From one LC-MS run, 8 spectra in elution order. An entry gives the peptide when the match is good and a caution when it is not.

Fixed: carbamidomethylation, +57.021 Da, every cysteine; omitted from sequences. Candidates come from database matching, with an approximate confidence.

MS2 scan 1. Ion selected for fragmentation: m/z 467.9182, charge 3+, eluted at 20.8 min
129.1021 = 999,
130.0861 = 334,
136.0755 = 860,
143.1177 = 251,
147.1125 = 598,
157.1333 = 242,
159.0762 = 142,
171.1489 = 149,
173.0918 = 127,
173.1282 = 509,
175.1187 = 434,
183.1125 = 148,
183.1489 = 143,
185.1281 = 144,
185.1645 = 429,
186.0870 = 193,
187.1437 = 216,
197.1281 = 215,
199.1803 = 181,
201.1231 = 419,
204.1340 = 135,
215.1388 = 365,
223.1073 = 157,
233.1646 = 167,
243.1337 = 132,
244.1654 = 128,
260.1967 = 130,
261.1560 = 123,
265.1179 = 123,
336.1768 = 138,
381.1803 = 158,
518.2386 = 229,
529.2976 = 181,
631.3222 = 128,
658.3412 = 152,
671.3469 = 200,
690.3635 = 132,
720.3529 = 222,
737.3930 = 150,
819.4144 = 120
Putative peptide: KGELTEILHSM[+15.9949]K
Confidence: 99%
Also possible: none close
Labelled peaks:
129.1021,y1-H2O
130.0861,y1-NH3
147.1125,y1
381.1803,y3
518.2386,y4
529.2976,b5
631.3222,y5
658.3412,b6

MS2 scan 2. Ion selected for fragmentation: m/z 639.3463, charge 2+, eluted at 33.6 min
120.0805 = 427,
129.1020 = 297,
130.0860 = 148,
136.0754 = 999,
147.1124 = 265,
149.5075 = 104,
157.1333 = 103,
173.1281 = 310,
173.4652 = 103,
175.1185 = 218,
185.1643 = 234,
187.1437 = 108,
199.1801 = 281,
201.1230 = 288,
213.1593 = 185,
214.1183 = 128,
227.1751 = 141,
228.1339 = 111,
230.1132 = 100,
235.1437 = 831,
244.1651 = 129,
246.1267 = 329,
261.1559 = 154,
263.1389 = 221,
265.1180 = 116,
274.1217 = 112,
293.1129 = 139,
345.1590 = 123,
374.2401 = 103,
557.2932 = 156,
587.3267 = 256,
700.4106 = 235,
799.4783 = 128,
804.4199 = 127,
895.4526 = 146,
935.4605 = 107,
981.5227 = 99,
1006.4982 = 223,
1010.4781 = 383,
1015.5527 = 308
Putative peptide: VYSEVIGNIQR
Confidence: 99%
Also possible: none close
Labelled peaks:
136.0754,immonium Y
175.1185,y1
235.1437,a2
263.1389,b2
587.3267,y5
700.4106,y6
799.4783,y7
1015.5527,y9

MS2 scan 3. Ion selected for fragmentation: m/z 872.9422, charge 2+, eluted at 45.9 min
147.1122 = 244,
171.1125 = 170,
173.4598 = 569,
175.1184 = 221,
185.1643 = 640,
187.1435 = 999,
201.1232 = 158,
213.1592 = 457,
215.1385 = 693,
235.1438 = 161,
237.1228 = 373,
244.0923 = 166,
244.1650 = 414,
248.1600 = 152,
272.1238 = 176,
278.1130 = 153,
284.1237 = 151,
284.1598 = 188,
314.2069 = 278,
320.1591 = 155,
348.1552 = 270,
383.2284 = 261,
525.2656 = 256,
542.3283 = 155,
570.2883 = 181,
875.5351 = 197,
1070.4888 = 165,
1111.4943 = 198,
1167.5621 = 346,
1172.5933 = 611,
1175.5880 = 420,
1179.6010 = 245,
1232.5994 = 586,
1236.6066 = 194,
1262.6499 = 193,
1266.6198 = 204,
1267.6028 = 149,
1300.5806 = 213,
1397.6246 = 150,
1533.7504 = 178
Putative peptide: TYTLVTNEYLATGGNK
Confidence: 60%
Also possible: none close
Labelled peaks:
147.1122,y1
237.1228,a2
348.1552,b3-H2O
1167.5621,y11
1266.6198,y12

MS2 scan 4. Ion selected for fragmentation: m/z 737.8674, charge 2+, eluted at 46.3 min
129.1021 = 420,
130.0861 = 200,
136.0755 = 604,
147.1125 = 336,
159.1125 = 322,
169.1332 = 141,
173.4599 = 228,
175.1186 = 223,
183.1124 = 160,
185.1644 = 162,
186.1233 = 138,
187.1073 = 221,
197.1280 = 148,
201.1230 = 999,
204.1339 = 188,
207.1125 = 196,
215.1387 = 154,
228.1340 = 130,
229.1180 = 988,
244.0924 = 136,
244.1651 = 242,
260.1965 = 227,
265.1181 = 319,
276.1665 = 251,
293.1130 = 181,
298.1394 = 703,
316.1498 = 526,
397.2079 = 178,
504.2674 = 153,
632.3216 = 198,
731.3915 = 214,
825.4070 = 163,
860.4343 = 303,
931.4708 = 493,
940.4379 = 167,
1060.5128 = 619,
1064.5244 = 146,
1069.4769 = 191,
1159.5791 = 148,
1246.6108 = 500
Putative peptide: VESVEAEVQEDLK
Confidence: 99%
Also possible: none close
Labelled peaks:
129.1021,y1-H2O
130.0861,y1-NH3
147.1125,y1
159.1125,int. SV-CO
187.1073,int. SV
201.1230,a2
228.1340,int. VQ
229.1180,b2
260.1965,y2
298.1394,b3-H2O
316.1498,b3
397.2079,b4-H2O
504.2674,y4
632.3216,y5
731.3915,y6
860.4343,y7
931.4708,y8
1060.5128,y9
1159.5791,y10
1246.6108,y11

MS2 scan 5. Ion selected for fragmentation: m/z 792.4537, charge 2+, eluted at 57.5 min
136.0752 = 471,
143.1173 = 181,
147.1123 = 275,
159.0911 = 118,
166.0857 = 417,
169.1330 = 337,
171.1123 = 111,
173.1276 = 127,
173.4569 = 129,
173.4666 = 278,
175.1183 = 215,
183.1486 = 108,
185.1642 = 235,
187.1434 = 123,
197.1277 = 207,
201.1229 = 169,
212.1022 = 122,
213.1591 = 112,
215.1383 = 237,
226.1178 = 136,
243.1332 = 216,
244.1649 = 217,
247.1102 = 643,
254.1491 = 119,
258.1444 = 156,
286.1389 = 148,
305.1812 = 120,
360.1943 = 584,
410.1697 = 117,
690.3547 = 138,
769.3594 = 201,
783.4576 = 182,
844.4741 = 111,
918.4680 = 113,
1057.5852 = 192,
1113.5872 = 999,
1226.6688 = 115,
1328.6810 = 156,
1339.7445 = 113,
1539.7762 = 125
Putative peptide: VADKLNVIDNLLEK
Confidence: 90%
Also possible: none close
Labelled peaks:
143.1173,a2
147.1123,y1
171.1123,b2
258.1444,a3
286.1389,b3
844.4741,y7
1057.5852,y9

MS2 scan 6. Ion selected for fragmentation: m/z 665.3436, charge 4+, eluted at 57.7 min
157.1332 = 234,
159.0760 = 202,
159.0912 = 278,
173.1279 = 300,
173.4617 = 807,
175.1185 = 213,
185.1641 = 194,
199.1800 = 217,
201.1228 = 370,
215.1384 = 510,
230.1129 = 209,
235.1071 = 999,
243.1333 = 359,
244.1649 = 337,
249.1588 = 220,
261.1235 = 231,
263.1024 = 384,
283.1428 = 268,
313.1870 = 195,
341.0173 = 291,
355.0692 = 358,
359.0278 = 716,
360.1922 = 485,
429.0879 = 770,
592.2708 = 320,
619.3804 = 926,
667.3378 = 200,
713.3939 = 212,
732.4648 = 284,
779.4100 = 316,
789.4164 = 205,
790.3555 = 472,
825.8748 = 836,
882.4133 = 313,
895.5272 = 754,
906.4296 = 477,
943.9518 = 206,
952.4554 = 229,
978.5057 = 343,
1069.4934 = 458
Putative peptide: TGAAFSTGHIPHGCANAIYLPYVIK
Confidence: 90%
Also possible: none close
Labelled peaks:
159.0760,b2
230.1129,b3
283.1428,b4-H2O
360.1922,int. PYV
619.3804,y5
732.4648,y6
790.3555,b16++
825.8748,b17++
882.4133,b18++
895.5272,y7

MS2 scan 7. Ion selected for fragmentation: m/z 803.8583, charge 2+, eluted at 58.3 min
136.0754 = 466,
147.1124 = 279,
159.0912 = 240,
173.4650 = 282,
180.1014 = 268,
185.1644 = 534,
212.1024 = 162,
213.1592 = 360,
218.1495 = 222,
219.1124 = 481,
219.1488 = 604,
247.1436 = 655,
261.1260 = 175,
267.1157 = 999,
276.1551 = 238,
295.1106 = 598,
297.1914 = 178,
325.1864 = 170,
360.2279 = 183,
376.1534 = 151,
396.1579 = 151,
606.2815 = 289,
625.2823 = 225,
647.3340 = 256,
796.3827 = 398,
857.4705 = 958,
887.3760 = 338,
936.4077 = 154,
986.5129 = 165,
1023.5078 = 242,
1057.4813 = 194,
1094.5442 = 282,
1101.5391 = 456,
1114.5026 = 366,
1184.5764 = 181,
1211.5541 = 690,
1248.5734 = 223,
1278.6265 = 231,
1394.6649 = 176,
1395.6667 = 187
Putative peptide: YMTPGGIFDAYDEK
Confidence: 99%
Also possible: none close
Labelled peaks:
136.0754,immonium Y
147.1124,y1
212.1024,int. PGG
267.1157,a2
276.1551,y2
295.1106,b2
325.1864,int. PGGI
396.1579,b3
606.2815,y11++
625.2823,y5
887.3760,y7
1057.4813,y9
1114.5026,y10
1211.5541,y11

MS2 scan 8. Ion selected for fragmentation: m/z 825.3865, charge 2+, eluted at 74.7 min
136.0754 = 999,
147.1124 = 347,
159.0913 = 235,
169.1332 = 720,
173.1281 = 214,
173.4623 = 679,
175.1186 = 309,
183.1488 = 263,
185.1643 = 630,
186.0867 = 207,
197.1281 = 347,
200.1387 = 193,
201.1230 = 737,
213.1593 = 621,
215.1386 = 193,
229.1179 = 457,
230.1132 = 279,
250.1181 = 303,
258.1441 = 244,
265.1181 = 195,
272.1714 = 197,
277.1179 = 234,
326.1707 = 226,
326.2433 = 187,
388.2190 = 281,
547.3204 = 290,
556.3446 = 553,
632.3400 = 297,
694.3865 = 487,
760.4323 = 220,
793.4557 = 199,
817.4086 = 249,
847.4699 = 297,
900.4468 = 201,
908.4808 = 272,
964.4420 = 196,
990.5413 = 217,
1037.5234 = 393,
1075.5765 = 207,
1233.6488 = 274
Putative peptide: NYYALDMFPFPSGK
Confidence: 60%
Also possible: none close
Labelled peaks:
136.0754,immonium Y
147.1124,y1
250.1181,a2
388.2190,y4
632.3400,y6

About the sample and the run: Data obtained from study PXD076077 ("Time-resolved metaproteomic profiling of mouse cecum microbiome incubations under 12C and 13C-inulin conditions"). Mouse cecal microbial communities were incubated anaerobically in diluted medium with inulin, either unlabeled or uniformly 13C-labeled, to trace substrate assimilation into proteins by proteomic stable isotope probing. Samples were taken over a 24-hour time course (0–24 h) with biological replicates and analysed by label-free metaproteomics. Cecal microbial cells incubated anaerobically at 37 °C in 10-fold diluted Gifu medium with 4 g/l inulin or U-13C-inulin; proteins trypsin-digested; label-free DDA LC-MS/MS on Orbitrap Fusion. Peptides were produced with trypsin as the protease. MS instrument: Orbitrap Fusion | fragmentation: HCD.